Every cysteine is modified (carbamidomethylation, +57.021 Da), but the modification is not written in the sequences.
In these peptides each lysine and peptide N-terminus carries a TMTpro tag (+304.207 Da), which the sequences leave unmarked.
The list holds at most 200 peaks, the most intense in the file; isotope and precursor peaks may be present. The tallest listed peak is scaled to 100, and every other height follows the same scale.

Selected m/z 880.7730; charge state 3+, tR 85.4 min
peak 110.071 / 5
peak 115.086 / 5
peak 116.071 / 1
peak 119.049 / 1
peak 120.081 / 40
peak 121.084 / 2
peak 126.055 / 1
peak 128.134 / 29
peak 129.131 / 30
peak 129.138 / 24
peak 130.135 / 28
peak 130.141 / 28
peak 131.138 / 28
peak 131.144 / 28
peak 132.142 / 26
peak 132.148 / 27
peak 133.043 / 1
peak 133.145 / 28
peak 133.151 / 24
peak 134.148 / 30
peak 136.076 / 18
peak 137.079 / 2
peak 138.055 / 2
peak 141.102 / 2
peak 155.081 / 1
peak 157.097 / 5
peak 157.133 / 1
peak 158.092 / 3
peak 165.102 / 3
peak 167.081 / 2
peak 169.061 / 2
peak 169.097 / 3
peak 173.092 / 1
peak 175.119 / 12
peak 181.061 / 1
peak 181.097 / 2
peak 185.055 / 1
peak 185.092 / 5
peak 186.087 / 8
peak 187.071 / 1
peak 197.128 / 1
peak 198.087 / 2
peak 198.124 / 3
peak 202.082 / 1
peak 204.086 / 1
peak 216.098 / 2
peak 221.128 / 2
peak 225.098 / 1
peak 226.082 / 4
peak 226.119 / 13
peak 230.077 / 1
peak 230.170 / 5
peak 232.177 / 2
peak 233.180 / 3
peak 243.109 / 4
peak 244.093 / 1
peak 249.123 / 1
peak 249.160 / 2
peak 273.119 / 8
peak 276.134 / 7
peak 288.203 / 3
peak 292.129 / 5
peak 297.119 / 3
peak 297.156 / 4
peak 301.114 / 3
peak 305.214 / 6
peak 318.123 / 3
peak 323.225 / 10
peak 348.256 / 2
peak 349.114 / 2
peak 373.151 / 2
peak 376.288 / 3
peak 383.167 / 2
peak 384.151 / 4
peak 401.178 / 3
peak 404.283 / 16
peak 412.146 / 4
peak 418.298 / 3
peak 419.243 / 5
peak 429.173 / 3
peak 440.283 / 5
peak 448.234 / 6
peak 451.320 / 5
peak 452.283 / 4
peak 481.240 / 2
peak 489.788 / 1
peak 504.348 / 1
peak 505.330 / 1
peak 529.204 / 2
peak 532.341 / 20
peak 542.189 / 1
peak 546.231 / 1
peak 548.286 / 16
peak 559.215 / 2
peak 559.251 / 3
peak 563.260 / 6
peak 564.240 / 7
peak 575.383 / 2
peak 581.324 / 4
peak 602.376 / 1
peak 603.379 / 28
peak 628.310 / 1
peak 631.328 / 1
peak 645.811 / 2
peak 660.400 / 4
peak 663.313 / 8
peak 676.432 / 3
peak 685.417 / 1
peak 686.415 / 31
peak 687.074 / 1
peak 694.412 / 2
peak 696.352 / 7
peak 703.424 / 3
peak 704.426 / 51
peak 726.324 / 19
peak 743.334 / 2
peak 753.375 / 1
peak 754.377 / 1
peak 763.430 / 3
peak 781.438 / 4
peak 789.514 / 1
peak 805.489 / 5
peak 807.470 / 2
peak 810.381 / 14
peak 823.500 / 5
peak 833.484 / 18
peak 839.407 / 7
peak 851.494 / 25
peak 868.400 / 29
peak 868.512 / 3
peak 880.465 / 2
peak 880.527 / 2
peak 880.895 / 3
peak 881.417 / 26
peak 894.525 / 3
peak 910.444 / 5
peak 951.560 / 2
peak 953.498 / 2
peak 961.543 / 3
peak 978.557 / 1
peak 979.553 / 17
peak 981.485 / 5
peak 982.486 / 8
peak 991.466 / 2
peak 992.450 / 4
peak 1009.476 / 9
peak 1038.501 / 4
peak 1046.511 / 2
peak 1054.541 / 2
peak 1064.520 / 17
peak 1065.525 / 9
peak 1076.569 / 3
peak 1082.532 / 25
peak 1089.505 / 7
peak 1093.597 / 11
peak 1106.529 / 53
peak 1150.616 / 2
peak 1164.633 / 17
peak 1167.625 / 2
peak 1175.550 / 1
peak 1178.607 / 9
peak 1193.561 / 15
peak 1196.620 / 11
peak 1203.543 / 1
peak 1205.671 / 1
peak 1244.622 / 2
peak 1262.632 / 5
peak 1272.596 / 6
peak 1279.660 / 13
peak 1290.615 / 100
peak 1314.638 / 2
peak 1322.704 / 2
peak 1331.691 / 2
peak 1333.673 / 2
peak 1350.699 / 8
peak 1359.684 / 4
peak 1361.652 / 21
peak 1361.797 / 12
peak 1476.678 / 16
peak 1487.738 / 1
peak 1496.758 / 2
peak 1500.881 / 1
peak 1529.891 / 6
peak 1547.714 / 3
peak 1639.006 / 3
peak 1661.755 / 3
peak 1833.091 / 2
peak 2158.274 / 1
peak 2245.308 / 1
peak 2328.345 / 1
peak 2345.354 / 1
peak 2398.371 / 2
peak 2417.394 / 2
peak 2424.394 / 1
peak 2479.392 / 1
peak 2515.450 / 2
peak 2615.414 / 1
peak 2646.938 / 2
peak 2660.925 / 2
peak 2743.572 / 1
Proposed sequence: VQATFQNADAPSPQAFDEMLR [0.99]
PTMs: only the fixed ones
Molecular formula: C109[13C]7H179N29[15N]2O37S
Theoretical neutral mass: 2639.2974 Da
Precursor mass error: -0.1 ppm
Matched intensity: 69%
Observed mass: 2639.297 Da
Peak annotations: immonium F at 120.081, immonium F 13C at 121.084, tag reporter at 128.134, tag reporter at 129.131, tag reporter at 129.138, tag reporter at 130.135, tag reporter at 130.141, tag reporter at 131.138, tag reporter at 131.144, tag reporter at 132.142, tag reporter at 132.148, tag reporter at 133.145, tag reporter at 133.151, tag reporter at 134.148, int AP-28 at 141.102, int AT-18 at 155.081, int PS-28 at 157.097, y1-17 at 158.092, int PS-18 at 167.081, int AP at 169.097, int AT at 173.092, y1 at 175.119, int PS at 185.092, int NA at 186.087, int AD at 187.071, int PQ-28 at 198.124, int TF-28 at 221.128, int PQ at 226.119, int QN at 243.109, int TF at 249.123, int FQ at 276.134, y2 at 288.203, int PQA at 297.156, int NAD at 301.114, intact tag at 305.214, a1 at 376.288, b1 at 404.283, y3 at 419.243, int QNAD at 429.173, int PSPQA at 481.240, a2 at 504.348, b2 at 532.341, y4 at 548.286, int PQAFD at 559.251, a3 at 575.383, b3 at 603.379, int PSPQAF at 628.310, y11^2 at 645.811, y5 at 663.313, a4 at 676.432, b4-18 at 686.415, b4 at 704.426, y6 at 810.381, a5 at 823.500, b5-18 at 833.484, b5 at 851.494, a6 at 951.560, b6-18 at 961.543, b6 at 979.553, y8-18 at 991.466, y8-17 at 992.450, y8 at 1009.476, b7-17 at 1076.569, y9-17 at 1089.505, b7 at 1093.597, y9 at 1106.529, b8 at 1164.633, y10-18 at 1175.550, y10 at 1193.561, b9-17 at 1262.632, y11-18 at 1272.596, b9 at 1279.660, y11 at 1290.615, a10 at 1322.704, b10-17 at 1333.673, b10 at 1350.699, y12 at 1361.652, y13 at 1476.678, y14 at 1547.714, y15 at 1661.755

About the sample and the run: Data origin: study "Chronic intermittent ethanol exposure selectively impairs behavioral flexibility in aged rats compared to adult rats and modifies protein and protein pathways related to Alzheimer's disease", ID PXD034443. Source species: Rattus norvegicus. Experimental condition: material: hippocampus; time: aged (70 weeks old at start); tmt mix: ethanol gavage and water gavage rats; fraction: 21. The protein sample was treated with trypsin for digestion. Instrument | Q Exactive HF.